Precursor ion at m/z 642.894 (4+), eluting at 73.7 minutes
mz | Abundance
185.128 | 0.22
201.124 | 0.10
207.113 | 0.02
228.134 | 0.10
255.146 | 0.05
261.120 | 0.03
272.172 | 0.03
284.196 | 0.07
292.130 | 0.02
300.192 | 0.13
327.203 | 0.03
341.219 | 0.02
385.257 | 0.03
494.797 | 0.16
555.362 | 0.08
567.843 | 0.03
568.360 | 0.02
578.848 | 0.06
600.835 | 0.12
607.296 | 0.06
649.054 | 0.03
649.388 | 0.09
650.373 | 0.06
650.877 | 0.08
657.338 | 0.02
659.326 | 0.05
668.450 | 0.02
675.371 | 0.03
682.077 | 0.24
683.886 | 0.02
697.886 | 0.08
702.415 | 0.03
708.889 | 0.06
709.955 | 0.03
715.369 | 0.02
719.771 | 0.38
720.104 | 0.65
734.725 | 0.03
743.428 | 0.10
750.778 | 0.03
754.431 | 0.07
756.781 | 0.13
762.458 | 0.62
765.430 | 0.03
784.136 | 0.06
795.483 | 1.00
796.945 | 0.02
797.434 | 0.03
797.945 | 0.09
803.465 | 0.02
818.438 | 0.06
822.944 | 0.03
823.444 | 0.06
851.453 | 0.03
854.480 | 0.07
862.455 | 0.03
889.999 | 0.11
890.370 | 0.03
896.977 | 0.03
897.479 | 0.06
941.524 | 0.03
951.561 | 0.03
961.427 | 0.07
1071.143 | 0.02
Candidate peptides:
- AIVQLVNERQPQARVVVLGLLPR 0.90
Mods: none
Formula: C115H202N36O30
Monoisotopic mass: 2567.5388 Da
Bond coverage: 9 of 22
From protein: Platelet-activating factor acetylhydrolase IB subunit alpha1 (PAFAH1B3, Q15102)
Residues: 119-141
Protein's organism: Homo sapiens
Precursor neutral mass: 2567.547 Da
Order taken from the database: A1-I2, N7-V17, G19-L20, P22-R23
Labelled peaks: 185.128 (b2) | 228.134 (internal VQ) | 255.146 (y2-NH3) | 272.172 (y2) | 284.196 (b3) | 327.203 (internal LVN) | 341.219 (internal IVQ) | 385.257 (y3) | 555.362 (y5) | 649.054 (y17+++) | 668.450 (y6) | 682.077 (y18+++) | 719.771 (y19+++) | 720.104 (y19+++ M+1) | 762.458 (y20+++) | 795.483 (y21+++)

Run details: Organism(s): Homo sapiens. Experimental condition: strain: U2OS; treatment: untreated; time: 0 h; extract: His10-SUMO-2 conjugate purification (denaturing). The digesting enzyme was trypsin. Note that fragmentation was by HCD.